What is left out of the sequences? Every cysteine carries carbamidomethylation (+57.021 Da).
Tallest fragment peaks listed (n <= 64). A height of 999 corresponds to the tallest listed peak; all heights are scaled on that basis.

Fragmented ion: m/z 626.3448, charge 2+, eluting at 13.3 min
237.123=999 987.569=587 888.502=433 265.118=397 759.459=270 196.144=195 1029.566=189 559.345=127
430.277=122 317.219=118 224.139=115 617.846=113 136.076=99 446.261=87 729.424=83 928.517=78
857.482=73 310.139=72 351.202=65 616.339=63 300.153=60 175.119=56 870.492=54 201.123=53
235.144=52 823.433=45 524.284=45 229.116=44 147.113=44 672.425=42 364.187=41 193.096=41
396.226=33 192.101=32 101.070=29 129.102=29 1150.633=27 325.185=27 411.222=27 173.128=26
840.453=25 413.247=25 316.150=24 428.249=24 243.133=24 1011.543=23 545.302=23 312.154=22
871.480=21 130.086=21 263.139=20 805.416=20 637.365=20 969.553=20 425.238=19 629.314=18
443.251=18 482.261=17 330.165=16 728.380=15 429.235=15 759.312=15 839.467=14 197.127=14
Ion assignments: 129.102 y1-H2O | 130.086 y1-NH3 | 136.076 imm Y | 147.113 y1 | 173.128 int(SI-CO) | 201.123 int(SI) | 229.116 int(VE) | 235.144 int(YV-CO) | 237.123 a2 | 243.133 int(LE) | 263.139 int(YV) | 265.118 b2 | 300.153 int(LEG) | 312.154 int(ESI-H2O) | 316.150 int(VES) | 317.219 y3 | 330.165 int(ESI) | 364.187 b3 | 428.249 y4-H2O | 429.235 y4-NH3 | 443.251 int(ESIL) | 446.261 y4 | 559.345 y5 | 672.425 y6 | 759.459 y7 | 870.492 y8-H2O | 871.480 y8-NH3 | 888.502 y8 | 969.553 y9-H2O | 987.569 y9 | 1150.633 y10
Sequences that fit:
1. TYVESILEGIK: 0.99
Mods: none
Monoisotopic mass: 1250.6758 Da
Precursor error: -0.6 ppm
Explained intensity: 69%
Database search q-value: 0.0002
Observed mass: 1250.675 Da

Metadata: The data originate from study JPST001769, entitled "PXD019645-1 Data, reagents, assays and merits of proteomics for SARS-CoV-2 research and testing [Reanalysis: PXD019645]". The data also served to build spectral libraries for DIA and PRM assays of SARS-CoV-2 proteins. Proteins were subjected to digestion with trypsin. Instrument of acquisition: Orbitrap Fusion Lumos.